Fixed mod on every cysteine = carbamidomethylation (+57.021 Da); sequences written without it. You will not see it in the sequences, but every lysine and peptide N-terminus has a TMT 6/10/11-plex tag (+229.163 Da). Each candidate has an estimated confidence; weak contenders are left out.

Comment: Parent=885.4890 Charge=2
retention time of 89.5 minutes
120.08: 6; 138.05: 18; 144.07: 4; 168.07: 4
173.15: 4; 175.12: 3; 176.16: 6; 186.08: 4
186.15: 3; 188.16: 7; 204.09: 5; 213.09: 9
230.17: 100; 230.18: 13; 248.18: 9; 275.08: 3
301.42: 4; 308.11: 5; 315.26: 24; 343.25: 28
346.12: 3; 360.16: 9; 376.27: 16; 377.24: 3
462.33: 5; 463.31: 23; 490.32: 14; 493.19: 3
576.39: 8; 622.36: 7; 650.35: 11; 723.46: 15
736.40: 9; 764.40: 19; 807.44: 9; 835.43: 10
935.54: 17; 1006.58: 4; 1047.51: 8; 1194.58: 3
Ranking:
- IFCNAPDFISK 99%
Cleavages seen: 9 of 10
Order taken from the database: P6-D7
Fragment annotation: [(120.08, "imm(F)"), (213.09, "int. PD"), (230.17, "intact tag"), (275.08, "int. CN"), (308.11, "int. FC"), (315.26, "a1"), (343.25, "b1"), (346.12, "int. CNA"), (360.16, "int. PDF"), (376.27, "y1"), (462.33, "a2"), (463.31, "y2"), (490.32, "b2"), (493.19, "int. FCNA"), (576.39, "y3"), (622.36, "a3"), (650.35, "b3"), (723.46, "y4"), (736.40, "a4"), (764.40, "b4"), (807.44, "a5"), (835.43, "b5"), (935.54, "y6"), (1006.58, "y7"), (1047.51, "b7"), (1194.58, "b8")]

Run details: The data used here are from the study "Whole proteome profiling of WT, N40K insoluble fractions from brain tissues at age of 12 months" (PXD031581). In terms of species, the sample is from Mus musculus. The sample: run type: fraction series; material: hippocampus; time: 12 months of age; extract: RIPA-insoluble fraction (8 M urea, 2% SDS); tmt mix: wild type and N40K transgenic; fraction: 29. Proteolysis was carried out with trypsin. MS/MS on Q Exactive HF, fragmentation by HCD.